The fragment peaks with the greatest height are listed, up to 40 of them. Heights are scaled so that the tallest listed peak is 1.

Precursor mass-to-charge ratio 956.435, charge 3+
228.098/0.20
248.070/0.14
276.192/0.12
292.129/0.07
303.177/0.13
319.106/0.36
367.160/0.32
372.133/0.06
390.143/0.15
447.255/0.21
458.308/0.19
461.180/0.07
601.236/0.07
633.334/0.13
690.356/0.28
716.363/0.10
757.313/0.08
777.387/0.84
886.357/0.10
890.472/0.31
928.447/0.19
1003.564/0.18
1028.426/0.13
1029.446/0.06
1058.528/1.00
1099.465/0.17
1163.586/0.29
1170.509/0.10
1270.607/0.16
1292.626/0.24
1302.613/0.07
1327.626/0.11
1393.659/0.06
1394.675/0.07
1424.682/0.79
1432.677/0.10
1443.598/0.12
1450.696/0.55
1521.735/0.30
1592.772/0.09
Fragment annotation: 458.308 is y4, 1058.528 is y9, 1270.607 is y11, 1327.626 is y12, 1424.682 is y13, 757.313 is b6, 886.357 is b7, 1028.426 is b9, 1099.465 is b10, 1170.509 is b11, 1443.598 is b14, 367.160 is int(PGPD)
ID: FVDEHEEAAAASGEPGPDPC[Carbamidomethyl]EVDGLLR
How sure: highly likely
Modified residues: carbamidomethylation on C20 | Theoretical neutral mass: 2866.2716 Da | Bonds covered: 10 of 26 | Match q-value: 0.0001 | Protein's organism: Rattus norvegicus | Neutral mass: 2866.283 Da | Residues whose order the peaks leave open: F1-E6, S12-E14, P17-D18, P19-D23, G24-R27

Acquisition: The specimen is from Rattus norvegicus. Recorded for this sample: material: bone marrow mesenchymal stem cells (lysate); pull-down: IgG control; extract: immunoprecipitate. Protein cleavage by trypsin. Recorded on Q Exactive. Peaks come from MaxQuant's processed lists, in which most multiply charged fragments are given as 1+.